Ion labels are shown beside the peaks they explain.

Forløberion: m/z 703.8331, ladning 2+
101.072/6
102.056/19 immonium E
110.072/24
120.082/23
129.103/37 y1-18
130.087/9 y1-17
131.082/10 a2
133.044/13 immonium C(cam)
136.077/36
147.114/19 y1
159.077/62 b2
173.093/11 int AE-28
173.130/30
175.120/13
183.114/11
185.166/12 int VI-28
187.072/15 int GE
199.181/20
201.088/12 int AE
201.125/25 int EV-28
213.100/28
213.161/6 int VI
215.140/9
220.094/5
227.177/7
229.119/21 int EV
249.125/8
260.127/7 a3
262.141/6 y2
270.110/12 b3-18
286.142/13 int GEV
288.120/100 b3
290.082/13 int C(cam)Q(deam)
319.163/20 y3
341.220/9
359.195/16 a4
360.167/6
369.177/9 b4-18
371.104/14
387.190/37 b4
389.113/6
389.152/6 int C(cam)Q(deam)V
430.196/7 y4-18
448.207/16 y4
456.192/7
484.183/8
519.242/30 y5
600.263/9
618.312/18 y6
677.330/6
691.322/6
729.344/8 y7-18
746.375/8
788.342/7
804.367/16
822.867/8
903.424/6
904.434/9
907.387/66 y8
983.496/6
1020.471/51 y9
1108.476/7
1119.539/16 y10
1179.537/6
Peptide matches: {"TGEVIC(cam)Q(deam)VAEGDK": "99%"}
Modifications: carbamidomethylation on C6 and deamidation on Q7
Molecular formula: C57H95N15O24S
Intensity explained: 67%
Species: Homo sapiens
Measured neutral mass: 1405.652 Da

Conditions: The sample was obtained from Homo sapiens. Sample conditions: method: Q Exactive, LC-MS/MS. Peptide fragmentation: HCD.